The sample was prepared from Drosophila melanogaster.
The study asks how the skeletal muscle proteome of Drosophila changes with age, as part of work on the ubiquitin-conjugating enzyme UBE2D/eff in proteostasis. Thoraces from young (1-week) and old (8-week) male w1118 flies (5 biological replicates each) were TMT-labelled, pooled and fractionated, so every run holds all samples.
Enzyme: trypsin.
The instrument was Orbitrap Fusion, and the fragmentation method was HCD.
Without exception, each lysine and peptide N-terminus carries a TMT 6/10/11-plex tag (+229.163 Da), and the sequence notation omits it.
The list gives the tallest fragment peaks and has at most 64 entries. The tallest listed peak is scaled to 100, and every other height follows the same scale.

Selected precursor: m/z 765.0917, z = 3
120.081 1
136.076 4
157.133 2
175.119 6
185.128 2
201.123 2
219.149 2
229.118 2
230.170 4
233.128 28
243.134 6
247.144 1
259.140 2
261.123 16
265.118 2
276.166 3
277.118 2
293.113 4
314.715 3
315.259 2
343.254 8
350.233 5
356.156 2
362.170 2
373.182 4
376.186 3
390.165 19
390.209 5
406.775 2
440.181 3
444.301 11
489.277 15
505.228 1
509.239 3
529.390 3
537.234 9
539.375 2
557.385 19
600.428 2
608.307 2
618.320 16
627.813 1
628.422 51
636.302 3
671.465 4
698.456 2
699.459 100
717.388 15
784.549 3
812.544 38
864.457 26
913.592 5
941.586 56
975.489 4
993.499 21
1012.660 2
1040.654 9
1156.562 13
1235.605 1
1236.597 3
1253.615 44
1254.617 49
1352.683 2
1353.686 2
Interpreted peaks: 175.119: y1; 276.166: y2; 390.209: y3; 489.277: y4; 618.320: y5; 717.388: y6; 864.457: y7; 993.499: y8; 1156.562: y9; 1253.615: y10; 1352.683: y11; 343.254: b1; 444.301: b2; 557.385: b3; 628.422: b4; 699.459: b5; 812.544: b6; 941.586: b7; 1040.654: b8; 259.140: y2-NH3; 373.182: y3-NH3; 975.489: y8-H2O; 1235.605: y10-H2O; 1236.597: y10-NH3; 539.375: b3-H2O; 315.259: a1; 529.390: a3; 600.428: a4; 671.465: a5; 784.549: a6; 913.592: a7; 1012.660: a8; 157.133: internal-LA-CO; 185.128: internal-LA; 201.123: internal-EV-CO; 219.149: internal-FV-CO; 229.118: internal-EV; 233.128: internal-PY-CO; 243.134: internal-LE; 247.144: internal-FV; 261.123: internal-PY; 265.118: internal-YE-CO; 277.118: internal-EF; 293.113: internal-YE; 376.186: internal-EFV; 390.165: internal-PYE; 440.181: internal-YEF; 505.228: internal-EFVE; 537.234: internal-PYEF; 636.302: internal-PYEFV; 120.081: Imm-F; 136.076: Imm-Y; 230.170: intact tag; 1254.617: y10 M+1; 1353.686: y11 M+1
Matches:
- LTLAALEVPYEFVEVNTR, 99%
Modifications: only the fixed ones
Matched intensity: 97%
Cleavages seen: 17 of 17
Protein match: LD04004p (GstE7, Q8MR33)
Position in protein: 26-43
Taxon: Drosophila melanogaster
Observed mass: 2292.253 Da
Order taken from the database: none